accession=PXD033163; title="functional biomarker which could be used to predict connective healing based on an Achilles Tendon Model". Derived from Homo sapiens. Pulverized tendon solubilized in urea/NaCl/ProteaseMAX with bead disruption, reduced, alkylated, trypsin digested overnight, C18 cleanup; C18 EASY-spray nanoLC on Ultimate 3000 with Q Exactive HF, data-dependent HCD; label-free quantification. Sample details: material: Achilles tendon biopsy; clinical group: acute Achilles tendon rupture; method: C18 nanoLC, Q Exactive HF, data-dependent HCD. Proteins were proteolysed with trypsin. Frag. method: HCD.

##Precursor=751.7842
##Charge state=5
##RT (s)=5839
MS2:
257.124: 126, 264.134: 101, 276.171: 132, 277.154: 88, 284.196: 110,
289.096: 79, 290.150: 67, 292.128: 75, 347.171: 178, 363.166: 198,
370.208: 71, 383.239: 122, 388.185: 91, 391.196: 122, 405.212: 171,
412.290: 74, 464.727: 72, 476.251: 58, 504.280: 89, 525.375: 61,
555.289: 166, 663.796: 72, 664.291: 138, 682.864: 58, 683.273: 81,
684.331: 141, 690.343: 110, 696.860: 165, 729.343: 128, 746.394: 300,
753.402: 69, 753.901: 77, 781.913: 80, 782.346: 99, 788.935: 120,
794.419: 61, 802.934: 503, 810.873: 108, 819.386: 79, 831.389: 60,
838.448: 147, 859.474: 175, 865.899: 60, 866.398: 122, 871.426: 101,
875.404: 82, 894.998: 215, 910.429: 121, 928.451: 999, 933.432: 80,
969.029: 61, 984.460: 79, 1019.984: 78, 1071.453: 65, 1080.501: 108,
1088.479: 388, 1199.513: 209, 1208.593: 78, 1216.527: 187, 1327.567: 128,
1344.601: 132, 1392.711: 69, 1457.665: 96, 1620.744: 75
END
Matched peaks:
383.24: y3
555.29: y4
684.33: y5
831.39: y6
928.45: y7
464.73: y7^2
1088.48: y8
1216.53: y9
1344.60: y10
1457.67: y11
729.34: y11^2
1620.74: y12
810.87: y12^2
910.43: y14^2
276.17: b2
391.20: b3
504.28: b4
690.34: b6
819.39: b7
933.43: b8
1080.50: b9
1208.59: b10
1392.71: b12
696.86: b12^2
746.39: b13^2
802.93: b14^2
859.47: b15^2
895.00: b16^2
1071.45: y8-17
1199.51: y9-17
1327.57: y10-17
663.80: y10-18^2
664.29: y10-17^2
865.90: y13-18^2
866.40: y13-17^2
794.42: b14-17^2
257.12: int. QQ
264.13: int. QY-28
277.15: int. YL
284.20: int. ALV
289.10: int. QC[Carbamidomethyl]
290.15: int. AFA
292.13: int. QY
347.17: int. FAQ
363.17: int. AQY
370.21: int. LQQ
405.21: int. QYL
412.29: int. KALV
476.25: int. AQYL
683.27: int. PFED[Carbamidomethyl]H
782.35: int. PFED[Carbamidomethyl]HV
Top hit: FKDLGEENFKALVLIAFAQYLQQC[Carbamidomethyl]PFED[Carbamidomethyl]HVK
Assignment confidence: 0.70
Runners-up: FKDLGEENFKALVLIAFAQYLQQC[Carbamidomethyl]PFEDH[Carbamidomethyl]VK (prob. 0.15)
The doubt is over which residue is modified.
Protein match: Albumin (ALB, P02768) | Residues: 35-65 | Precursor neutral mass: 3753.885 Da